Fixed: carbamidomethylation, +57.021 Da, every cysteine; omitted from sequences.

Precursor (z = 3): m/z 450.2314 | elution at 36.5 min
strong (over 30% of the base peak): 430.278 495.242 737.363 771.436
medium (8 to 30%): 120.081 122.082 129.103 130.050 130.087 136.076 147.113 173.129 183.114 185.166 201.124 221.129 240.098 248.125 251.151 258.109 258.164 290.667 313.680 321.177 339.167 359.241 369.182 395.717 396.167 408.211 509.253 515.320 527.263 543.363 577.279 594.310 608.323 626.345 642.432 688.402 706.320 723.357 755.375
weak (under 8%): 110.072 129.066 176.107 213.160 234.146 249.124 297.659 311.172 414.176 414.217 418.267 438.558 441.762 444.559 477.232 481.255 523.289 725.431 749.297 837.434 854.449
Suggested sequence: EFHIVQ[+0.9840]VSSSSK [very high]
Mods: deamidation on Q6
Elemental formula: C59H93N15O21
Calculated mass: 1347.6670 Da
Matched intensity: 53%
Bonds covered: 9 of 11
Protein match: Trafficking protein particle complex subunit 8 (TRAPPC8, Q9Y2L5)
Location: 1119-1130
Protein's organism: Homo sapiens
Observed mass: 1347.672 Da
Identified fragments: immonium H = 110.072, immonium F = 120.081, y1-H2O = 129.103, y1-NH3 = 130.087, y1 = 147.113, internal IV-CO = 185.166, internal IV = 213.160, y2 = 234.146, y5(2+) = 248.125, a2 = 249.124, internal HI = 251.151, y6(2+) = 297.659, y3 = 321.177, b6-H2O(2+) = 369.182, b3-H2O = 396.167, y4 = 408.211, b3 = 414.176, p-NH3(3+) = 444.559, y5-H2O = 477.232, y5 = 495.242, b4-H2O = 509.253, b4 = 527.263, y6-NH3 = 577.279, y6 = 594.310, b5-H2O = 608.323, y7-NH3 = 706.320, y7 = 723.357, b6-H2O = 737.363, b6 = 755.375, b7 = 854.449

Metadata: The sample originates from Homo sapiens. Protein cleavage by trypsin. The method of fragmentation was HCD.